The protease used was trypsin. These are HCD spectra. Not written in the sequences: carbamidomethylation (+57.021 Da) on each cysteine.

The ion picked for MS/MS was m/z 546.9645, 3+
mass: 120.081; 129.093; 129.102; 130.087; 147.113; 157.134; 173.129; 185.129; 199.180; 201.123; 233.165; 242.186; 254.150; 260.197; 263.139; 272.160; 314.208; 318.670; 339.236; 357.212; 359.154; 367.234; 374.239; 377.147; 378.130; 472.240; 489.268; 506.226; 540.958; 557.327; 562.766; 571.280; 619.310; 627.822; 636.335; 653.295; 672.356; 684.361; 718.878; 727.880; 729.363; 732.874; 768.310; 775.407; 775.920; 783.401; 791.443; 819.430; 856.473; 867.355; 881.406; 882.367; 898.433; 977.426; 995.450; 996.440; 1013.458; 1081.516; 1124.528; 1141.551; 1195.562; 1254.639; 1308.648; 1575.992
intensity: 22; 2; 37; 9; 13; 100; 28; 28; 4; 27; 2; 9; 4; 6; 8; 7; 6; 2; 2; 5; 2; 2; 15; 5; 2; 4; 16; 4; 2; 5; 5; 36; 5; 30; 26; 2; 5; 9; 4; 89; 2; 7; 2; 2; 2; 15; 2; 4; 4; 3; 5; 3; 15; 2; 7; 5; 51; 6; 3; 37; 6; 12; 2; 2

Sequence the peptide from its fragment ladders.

Precursor record: m/z 546.9645 | charge 3+ | neutral mass 1637.872 Da.

y ladder as read from the C-terminus, with water plus a proton (19.018) as the base:
y1 147.113: +128.095 = K
y2 260.197: +113.084 = L/I
y3 374.239: +114.042 = N
y4 489.268: +115.029 = D
y5 636.335: +147.067 = F
y6 783.401: +147.066 = F
y7 898.433: +115.032 = D
y8 1013.458: +115.025 = D
y9 1141.551: +128.093 = K
y10 1254.639: +113.088 = L/I
The gap from the last y ion to the whole peptide (MH+) is 384.24, which corresponds to residues left unassigned

Start at 1.007 (a proton) and follow the b series from the N-terminus:
b2 185.129: +184.122 = perhaps A + L/I (order unknown)
b3 272.160: +87.031 = S
b 856.473: +584.313 = residues left unassigned

b 272.160 plus y 1254.639 differs from the neutral mass plus two protons by 113.09 = L/I

Putting the steps together: [184.122]SLLKDDFFDNLK. This is not a full sequence. Each L may be isoleucine.

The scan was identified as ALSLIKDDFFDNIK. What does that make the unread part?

The gap of 184.122 is AL, calculated 184.121.
Total: 1637.866 Da calculated, 1637.872 Da from the precursor.

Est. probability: 99%
Peaks accounted for:
- a(2), 157.134
- y(12)^2, 727.880
- y(8), 1013.458
- y(1)-18, 129.102
- y(9), 1141.551
- y(9)^2, 571.280
- y(10)^2, 627.822
- b(2), 185.129
- internal LS-28, 173.129
- internal LS, 201.123
- y(5), 636.335
- immonium F, 120.081
- y(4), 489.268
- y(7), 898.433
- y(3), 374.239
- y(6), 783.401
- y(1), 147.113
- y(10), 1254.639
- y(2)-18, 242.186
- y(11)^2, 684.361
- y(1)-17, 130.087
- y(8)-18, 995.450
- b(3), 272.160
- y(2), 260.197
- internal LSL, 314.208
- y(8)-17, 996.440
- internal FDN, 377.147
- y(9)-17^2, 562.766
- y(3)-17, 357.212
- y(5)-17, 619.310
- y(7)-17, 881.406
- y(4)-17, 472.240
- y(12)-18^2, 718.878
- b(3)-18, 254.150
- internal KDDF, 506.226
- b(8), 856.473
- y(9)-17, 1124.528
- internal KDD, 359.154
- precursor-18^3, 540.958
- internal DDF, 378.130
- b(4)-18, 367.234
- y(5)^2, 318.670